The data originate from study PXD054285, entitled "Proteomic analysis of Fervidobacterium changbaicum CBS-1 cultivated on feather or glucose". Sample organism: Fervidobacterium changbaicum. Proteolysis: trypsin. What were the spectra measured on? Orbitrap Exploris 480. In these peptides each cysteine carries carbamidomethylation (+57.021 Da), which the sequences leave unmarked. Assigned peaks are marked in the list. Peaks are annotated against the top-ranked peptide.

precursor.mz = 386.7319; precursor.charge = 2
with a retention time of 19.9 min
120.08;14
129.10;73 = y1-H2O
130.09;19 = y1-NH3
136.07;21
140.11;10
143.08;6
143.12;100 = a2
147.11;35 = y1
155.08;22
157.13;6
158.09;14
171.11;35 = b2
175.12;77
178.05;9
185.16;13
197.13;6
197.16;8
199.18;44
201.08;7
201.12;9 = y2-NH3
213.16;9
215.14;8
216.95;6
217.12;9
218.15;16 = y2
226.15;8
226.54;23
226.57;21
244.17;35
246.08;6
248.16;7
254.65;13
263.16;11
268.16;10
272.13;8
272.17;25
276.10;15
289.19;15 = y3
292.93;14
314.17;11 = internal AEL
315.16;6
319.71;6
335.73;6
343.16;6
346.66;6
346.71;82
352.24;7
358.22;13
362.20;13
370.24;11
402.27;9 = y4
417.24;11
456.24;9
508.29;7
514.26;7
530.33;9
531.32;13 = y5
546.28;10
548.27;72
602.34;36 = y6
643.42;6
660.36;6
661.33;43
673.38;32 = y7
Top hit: VAAELAAK
Certainty: near certain
Monoisotopic mass: 771.4491 Da; Observed mass: 771.449 Da; Order taken from the database: none